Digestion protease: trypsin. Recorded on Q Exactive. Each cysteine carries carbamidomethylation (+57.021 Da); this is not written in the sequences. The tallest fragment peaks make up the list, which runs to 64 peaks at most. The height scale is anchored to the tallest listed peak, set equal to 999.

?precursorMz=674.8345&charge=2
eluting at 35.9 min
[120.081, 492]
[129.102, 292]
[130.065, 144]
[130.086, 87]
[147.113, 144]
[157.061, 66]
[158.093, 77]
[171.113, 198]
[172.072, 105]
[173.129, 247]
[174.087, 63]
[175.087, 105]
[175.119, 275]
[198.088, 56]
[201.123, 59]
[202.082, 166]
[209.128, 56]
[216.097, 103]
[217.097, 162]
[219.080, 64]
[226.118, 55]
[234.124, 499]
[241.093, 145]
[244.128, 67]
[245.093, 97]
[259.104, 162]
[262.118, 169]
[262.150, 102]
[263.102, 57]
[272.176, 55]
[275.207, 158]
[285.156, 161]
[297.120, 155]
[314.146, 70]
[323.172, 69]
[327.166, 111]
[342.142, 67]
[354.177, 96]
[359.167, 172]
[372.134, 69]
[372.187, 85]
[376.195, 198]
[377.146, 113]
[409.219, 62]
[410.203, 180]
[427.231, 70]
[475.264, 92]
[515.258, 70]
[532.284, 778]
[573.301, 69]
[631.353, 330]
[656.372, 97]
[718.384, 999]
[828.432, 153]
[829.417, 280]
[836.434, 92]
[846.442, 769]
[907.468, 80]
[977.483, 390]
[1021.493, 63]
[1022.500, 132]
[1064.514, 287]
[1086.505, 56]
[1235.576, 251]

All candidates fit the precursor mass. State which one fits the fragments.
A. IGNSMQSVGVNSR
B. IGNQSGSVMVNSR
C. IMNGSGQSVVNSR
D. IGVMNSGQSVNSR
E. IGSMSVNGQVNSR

Option A, IGNSMQSVGVNSR.

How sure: 0.99
Matched peaks: y1 = 175.119, y2 = 262.150, y3 = 376.195, y4 = 475.264, y5 = 532.284, y6 = 631.353, y7 = 718.384, y8 = 846.442, y9 = 977.483, y10 = 1064.514, y12 = 1235.576, b2 = 171.113, b3 = 285.156, b4 = 372.187, y1-17 = 158.093, y3-17 = 359.167, y5-17 = 515.258, y8-18 = 828.432, y8-17 = 829.417, b4-18 = 354.177, int. GN = 172.072, int. NS-28 = 174.087, int. QS-18 = 198.088, int. NS = 202.082, int. QS = 216.097, int. SM = 219.080, int. SVG-18 = 226.118, int. GNS-18 = 241.093, int. SVG = 244.128, int. GNS = 259.104